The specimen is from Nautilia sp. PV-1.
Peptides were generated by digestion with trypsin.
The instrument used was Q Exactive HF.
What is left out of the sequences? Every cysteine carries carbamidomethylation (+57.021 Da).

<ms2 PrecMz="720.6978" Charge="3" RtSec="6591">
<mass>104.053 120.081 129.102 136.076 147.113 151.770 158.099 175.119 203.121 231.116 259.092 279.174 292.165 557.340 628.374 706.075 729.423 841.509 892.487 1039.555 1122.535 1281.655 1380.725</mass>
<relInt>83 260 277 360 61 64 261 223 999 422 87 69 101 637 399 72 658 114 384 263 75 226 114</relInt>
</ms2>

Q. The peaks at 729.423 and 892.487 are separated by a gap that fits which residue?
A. The step is 163.064; tyrosine (Y) has residue mass 163.063 and matches it.

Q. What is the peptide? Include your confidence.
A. MVEEYKVNQFYTAPTAIR
ID confidence: 99%

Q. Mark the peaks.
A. 104.053 immonium M, 120.081 immonium F, 136.076 immonium Y, 175.119 y1, 203.121 a2, 231.116 b2, 259.092 internal-EE, 279.174 y5(2+), 292.165 internal-YK, 557.340 y5, 628.374 y6, 729.423 y7, 892.487 y8, 1039.555 y9, 1281.655 y11, 1380.725 y12

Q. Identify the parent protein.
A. Acetyl-coenzyme A synthetase (acsA, B9L9V3, Nautilia profundicola), residues 340 to 357.